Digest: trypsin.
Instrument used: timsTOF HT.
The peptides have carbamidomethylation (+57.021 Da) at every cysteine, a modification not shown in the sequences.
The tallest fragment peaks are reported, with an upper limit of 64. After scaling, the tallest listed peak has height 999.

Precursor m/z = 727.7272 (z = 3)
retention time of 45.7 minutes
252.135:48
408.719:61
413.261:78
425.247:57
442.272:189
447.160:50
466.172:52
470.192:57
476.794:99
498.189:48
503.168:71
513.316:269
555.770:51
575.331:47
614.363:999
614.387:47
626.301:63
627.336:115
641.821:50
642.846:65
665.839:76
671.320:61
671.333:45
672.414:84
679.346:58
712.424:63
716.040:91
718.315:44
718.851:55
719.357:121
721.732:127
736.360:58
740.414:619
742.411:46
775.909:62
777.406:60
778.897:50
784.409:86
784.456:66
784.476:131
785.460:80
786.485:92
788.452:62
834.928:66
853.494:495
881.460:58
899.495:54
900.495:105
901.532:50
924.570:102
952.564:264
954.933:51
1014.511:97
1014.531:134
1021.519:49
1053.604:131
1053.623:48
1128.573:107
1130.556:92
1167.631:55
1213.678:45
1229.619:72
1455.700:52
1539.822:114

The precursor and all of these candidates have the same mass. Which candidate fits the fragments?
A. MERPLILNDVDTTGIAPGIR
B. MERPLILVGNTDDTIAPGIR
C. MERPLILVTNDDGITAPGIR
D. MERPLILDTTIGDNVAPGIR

C. Matched ions (b and y): 7 for A, 9 for B, 16 for C and 6 for D.

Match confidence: secure, 99%
Peak identities: y4 = 442.272; y5 = 513.316; y6 = 614.363; y8 = 784.476; y9 = 899.495; y10 = 1014.511; y11 = 1128.573; y12 = 1229.619; b5 = 627.336; b6 = 740.414; b7 = 853.494; b8 = 952.564; b8^2 = 476.794; b9 = 1053.604; b14^2 = 784.409; b15^2 = 834.928; y4-NH3 = 425.247; y11-H2O^2 = 555.770; b10-H2O^2 = 575.331; b13-H2O^2 = 718.851; b13-NH3^2 = 719.357; b14-NH3^2 = 775.909; a8 = 924.570; precursor-H2O^3 = 721.732